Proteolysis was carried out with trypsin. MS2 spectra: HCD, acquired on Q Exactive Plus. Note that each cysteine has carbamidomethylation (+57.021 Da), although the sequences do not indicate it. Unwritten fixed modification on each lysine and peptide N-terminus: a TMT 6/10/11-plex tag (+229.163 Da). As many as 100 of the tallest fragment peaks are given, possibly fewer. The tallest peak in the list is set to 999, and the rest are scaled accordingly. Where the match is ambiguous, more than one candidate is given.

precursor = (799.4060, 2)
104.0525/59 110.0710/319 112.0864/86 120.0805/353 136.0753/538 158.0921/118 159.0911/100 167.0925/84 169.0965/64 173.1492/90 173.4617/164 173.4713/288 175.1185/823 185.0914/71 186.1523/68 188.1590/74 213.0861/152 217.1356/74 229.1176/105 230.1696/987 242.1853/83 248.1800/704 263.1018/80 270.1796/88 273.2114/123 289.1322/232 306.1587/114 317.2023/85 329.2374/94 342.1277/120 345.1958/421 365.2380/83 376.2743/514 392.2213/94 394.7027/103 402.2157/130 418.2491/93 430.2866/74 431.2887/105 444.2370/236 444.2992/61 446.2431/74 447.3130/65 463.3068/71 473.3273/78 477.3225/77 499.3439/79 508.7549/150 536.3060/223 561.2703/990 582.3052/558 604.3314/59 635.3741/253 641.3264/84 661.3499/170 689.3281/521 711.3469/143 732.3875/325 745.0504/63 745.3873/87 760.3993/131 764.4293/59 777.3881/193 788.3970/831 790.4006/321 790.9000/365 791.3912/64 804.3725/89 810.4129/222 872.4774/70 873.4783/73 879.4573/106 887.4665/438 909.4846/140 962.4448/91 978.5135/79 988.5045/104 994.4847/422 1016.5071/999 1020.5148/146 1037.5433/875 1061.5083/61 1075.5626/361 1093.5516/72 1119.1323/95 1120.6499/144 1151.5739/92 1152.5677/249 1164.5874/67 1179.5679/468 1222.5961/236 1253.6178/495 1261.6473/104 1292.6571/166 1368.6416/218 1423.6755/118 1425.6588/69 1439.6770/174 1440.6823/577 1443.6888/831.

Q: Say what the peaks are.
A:
* 175.1185 = y(1) +R
* 306.1587 = y(2) +M
* 582.3052 = y(4) +YL
* 711.3469 = y(5) +E
* 810.4129 = y(6) +V
* 909.4846 = y(7) +V
* 1037.5433 = y(8) +Q
* 1152.5677 = y(9) +D
* 1253.6178 = y(10) +T
* 345.1958 = b(1) +D
* 446.2431 = b(2) +T
* 561.2703 = b(3) +D
* 689.3281 = b(4) +Q
* 788.3970 = b(5) +V
* 887.4665 = b(6) +V
* 1016.5071 = b(7) +E
* 1179.5679 = b(8) +Y
* 1292.6571 = b(9) +L
* 158.0921 = y(1)-NH3
* 289.1322 = y(2)-NH3
* 402.2157 = y(3)-NH3
* 1020.5148 = y(8)-NH3
* 317.2023 = a(1)
* 418.2491 = a(2)
* 760.3993 = a(5)
* 1151.5739 = a(8)
* 790.4006 = precursor-H2O++
* 790.9000 = precursor-NH3++
* 229.1176 = internal VE
* 104.0525 = imm M
* 112.0864 = imm R-NH3
* 136.0753 = imm Y
* 230.1696 = cleaved tag

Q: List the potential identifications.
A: {"DTDQVVEYLMR": 0.99}

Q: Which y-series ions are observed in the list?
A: y1, y2, y4, y5, y6, y7, y8, y9 and y10.

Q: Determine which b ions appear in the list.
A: b1, b2, b3, b4, b5, b6, b7, b8 and b9.